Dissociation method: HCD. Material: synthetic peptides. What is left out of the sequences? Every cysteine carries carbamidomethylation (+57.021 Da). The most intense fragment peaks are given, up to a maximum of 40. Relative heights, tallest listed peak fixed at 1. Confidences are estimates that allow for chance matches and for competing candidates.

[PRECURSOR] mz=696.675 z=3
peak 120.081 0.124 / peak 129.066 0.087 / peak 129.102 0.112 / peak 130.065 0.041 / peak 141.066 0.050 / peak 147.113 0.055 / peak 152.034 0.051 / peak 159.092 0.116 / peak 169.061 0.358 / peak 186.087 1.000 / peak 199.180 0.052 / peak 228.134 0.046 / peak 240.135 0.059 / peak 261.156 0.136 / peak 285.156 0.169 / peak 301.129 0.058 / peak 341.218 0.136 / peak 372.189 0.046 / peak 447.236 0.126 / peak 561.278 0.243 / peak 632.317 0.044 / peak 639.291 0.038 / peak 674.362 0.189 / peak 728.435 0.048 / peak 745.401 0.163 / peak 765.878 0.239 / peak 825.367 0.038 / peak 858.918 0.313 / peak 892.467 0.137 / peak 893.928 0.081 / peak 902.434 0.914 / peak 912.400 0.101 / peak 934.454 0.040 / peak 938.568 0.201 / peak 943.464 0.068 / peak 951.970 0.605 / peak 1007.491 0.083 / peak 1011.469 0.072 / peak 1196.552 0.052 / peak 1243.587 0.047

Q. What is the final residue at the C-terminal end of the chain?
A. K, that is, lysine.

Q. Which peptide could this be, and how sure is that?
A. GQVSWGRYFDFAINWNK
Confidence: very high, 99%

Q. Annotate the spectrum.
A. 186.087 -> b2; 902.434 -> y14++; 951.970 -> y15++; 169.061 -> b2-NH3; 858.918 -> y13++; 561.278 -> y4; 765.878 -> y12++; 674.362 -> y5; 285.156 -> b3; 745.401 -> y6; 892.467 -> y7; 261.156 -> y2; 447.236 -> y3; 120.081 -> imm(F); 159.092 -> imm(W); 129.102 -> y1-H2O; 1007.491 -> y8; 893.928 -> y14-NH3++; 301.129 -> internal-NW; 147.113 -> y1; 1196.552 -> b10; 228.134 -> internal-QV; 372.189 -> b4; 934.454 -> b8